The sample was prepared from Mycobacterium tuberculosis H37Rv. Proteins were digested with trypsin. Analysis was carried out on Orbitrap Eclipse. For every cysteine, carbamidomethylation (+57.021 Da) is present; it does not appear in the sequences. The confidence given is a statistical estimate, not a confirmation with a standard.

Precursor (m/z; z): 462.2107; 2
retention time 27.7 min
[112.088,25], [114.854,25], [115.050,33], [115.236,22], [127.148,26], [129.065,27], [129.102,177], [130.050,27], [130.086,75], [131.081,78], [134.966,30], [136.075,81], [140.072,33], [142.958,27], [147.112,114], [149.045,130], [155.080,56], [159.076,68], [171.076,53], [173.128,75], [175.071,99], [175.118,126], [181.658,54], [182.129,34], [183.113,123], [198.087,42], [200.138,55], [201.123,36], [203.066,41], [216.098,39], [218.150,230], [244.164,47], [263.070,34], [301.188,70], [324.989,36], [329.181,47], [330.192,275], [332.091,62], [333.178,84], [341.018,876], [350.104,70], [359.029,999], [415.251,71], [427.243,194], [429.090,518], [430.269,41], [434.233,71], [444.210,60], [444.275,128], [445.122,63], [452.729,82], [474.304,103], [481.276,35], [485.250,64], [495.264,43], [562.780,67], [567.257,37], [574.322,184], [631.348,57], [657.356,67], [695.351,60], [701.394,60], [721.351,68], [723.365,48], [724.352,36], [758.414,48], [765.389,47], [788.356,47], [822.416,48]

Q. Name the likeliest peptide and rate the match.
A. DSM[+15.9949]LQDAK (prob. 0.99)

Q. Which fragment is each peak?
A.
218.150  y_2
574.322  y_5
129.102  y_1-H2O
147.112  y_1
175.071  a_2
333.178  y_3
130.086  y_1-NH3
350.104  b_3
721.351  y_6
657.356  y_6-CH4SO
332.091  b_3-H2O
444.210  y_4-NH3
200.138  y_2-H2O
203.066  b_2
201.123  y_2-NH3

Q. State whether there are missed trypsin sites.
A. None were missed.